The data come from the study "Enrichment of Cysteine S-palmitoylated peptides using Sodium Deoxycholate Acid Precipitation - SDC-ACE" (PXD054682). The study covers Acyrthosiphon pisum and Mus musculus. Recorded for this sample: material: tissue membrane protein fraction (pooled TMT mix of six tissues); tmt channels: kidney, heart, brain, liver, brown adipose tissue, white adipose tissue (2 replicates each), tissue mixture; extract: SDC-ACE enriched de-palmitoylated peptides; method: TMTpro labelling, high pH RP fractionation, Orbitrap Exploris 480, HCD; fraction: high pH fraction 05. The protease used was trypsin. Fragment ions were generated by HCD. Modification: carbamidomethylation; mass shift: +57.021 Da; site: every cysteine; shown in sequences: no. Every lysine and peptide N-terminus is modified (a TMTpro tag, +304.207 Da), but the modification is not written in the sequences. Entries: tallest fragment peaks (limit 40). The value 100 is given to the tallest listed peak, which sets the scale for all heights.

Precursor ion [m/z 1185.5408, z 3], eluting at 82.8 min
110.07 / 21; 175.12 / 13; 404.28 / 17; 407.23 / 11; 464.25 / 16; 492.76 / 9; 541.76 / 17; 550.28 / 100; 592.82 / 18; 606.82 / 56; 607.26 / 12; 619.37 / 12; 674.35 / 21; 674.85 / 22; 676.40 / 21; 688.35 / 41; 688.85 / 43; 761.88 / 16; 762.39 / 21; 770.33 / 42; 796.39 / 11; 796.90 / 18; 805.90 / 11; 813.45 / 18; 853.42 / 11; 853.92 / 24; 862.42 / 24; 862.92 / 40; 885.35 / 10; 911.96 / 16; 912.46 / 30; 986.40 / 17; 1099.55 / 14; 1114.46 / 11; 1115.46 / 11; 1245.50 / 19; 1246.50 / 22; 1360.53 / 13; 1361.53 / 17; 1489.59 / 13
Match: VSQGHNGDLYFSNVMLQDMQTDYSCNAR
Chance of being right: 99%
Mods: only the fixed ones
Error: +0.6 ppm
Backbone bonds with an ion: 20 of 27
From protein: Neurofascin (Nfasc, Q810U3)
Species: Mus musculus
Neutral mass: 3553.601 Da
Residues the ladder does not order: S2-Q3, S12-N13, M15-Q17, S24-A27
Marked peaks: 175.12 = y1 +R, 607.26 = y5, 770.33 = y6 +Y, 885.35 = y7 +D, 986.40 = y8 +T, 1114.46 = y9 +Q, 1245.50 = y10 +M, 1360.53 = y11 +D, 404.28 = b1 +V, 619.37 = b3 +SQ, 676.40 = b4 +G, 813.45 = b5 +H, 407.23 = b5^2, 464.25 = b6^2 +N, 492.76 = b7^2 +G, 1099.55 = b8 +D, 550.28 = b8^2, 606.82 = b9^2 +L, 688.35 = b10^2 +Y, 761.88 = b11^2 +F, 862.42 = b13^2 +SN, 911.96 = b14^2 +V, 541.76 = b8-NH3^2, 796.39 = b12-H2O^2, 853.42 = b13-H2O^2, 853.92 = b13-NH3^2, 110.07 = H immonium, 688.85 = b10^2 13C, 762.39 = b11^2 13C, 796.90 = b12-H2O^2 13C, 862.92 = b13^2 13C, 912.46 = b14^2 13C, 1115.46 = y9 13C, 1246.50 = y10 13C, 1361.53 = y11 13C